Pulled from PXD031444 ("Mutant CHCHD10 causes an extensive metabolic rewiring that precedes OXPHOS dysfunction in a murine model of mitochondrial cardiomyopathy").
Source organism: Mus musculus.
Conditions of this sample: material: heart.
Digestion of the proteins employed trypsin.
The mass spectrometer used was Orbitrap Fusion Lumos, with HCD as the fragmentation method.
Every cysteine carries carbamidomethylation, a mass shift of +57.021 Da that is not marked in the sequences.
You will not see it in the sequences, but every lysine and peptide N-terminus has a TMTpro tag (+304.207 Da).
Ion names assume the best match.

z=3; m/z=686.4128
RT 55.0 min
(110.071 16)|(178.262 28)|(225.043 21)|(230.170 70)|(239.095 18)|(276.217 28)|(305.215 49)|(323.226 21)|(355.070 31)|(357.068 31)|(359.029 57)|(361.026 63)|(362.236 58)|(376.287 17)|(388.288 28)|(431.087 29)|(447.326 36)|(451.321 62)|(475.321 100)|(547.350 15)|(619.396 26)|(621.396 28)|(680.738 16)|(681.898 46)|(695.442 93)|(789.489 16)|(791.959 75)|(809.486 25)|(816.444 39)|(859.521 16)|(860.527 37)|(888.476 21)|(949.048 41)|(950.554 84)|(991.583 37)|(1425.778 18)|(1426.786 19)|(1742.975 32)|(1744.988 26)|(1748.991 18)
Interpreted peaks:
b(2) 475.321
y(3) 695.442
y(8)^2 791.959
y(1) 451.321
b(1) 362.236
whole tag 305.215
b(7)^2 681.898
b(5) 816.444
a(2) 447.326
y(5)^2 621.396
y(4) 809.486
internal-PEDKN 888.476
parent-NH3^3 680.738
Suggested sequence: GIPEDKNPFK
Probability: 0.99
PTMs: only the fixed ones
Calculated mass: 2056.2139 Da
Error: +1.3 ppm
Intensity explained: 43%
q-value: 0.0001
Measured neutral mass: 2056.217 Da
Order taken from the database: P3-D5, P8-F9